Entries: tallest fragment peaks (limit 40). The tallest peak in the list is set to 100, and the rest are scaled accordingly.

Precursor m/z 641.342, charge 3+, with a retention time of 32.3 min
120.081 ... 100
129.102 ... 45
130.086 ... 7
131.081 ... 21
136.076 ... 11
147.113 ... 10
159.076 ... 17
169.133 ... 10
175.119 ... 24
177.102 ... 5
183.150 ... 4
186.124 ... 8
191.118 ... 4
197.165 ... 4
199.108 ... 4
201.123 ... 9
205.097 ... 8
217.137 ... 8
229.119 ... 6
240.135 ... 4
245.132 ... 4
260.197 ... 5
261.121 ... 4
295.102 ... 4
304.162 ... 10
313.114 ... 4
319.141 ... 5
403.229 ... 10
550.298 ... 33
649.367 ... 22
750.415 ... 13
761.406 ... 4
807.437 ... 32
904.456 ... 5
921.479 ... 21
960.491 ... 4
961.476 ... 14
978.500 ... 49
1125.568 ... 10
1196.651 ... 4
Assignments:
- 147.113: y1 +K
- 260.197: y2 +I
- 761.406: y7
- 129.102: y1-H2O
- 130.086: y1-NH3
- 136.076: Imm-Y
Proposed peptides:
  KLDIDDKGYLDEGTVIK	about even

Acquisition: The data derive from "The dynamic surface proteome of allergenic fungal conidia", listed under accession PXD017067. Recorded for this sample: organism: Alternaria alternata; material: resting conidia. The proteins had been digested by trypsin. Data acquired on Q Exactive.